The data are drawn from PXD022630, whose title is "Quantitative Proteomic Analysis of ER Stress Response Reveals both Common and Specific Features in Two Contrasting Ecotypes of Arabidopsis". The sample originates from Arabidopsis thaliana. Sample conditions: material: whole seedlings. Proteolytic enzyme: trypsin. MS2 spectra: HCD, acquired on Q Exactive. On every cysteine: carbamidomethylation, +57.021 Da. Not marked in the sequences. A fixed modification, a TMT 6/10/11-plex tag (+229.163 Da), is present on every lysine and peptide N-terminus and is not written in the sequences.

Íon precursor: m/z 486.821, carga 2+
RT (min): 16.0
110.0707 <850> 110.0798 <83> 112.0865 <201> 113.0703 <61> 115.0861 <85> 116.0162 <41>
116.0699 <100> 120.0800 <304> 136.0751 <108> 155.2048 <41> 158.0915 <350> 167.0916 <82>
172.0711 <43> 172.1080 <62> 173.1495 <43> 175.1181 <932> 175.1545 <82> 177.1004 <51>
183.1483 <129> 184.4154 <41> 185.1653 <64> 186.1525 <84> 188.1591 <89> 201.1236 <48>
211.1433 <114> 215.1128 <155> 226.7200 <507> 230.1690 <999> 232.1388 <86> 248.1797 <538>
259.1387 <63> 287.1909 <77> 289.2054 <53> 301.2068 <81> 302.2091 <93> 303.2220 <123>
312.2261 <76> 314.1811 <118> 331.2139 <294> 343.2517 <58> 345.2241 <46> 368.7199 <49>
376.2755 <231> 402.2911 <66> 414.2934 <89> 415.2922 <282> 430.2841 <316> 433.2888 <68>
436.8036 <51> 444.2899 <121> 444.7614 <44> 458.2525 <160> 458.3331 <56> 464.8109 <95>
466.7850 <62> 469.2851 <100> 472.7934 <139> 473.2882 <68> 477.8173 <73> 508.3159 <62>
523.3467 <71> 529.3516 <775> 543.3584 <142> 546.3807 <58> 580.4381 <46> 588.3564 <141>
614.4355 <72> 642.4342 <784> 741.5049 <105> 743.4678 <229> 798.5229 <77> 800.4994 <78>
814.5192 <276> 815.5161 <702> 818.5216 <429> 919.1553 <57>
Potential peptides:
* TVVIVGR (very high)
Order taken from the database: none
Peak annotations:
y(1) +R 175.1181
y(2) +G 232.1388
y(4) +IV 444.2899
y(5) +V 543.3584
b(1) +T 331.2139
b(2) +V 430.2841
b(3) +V 529.3516
b(4) +I 642.4342
b(5) +V 741.5049
b(6) +G 798.5229
y(1)-NH3 158.0915
y(2)-NH3 215.1128
y(3)-NH3 314.1811
a(1) 303.2220
a(2) 402.2911
a(4) 614.4355
precursor-H2O(2+) 477.8173
internal-VVI 312.2261
immonium R-NH3 112.0865
intact tag 230.1690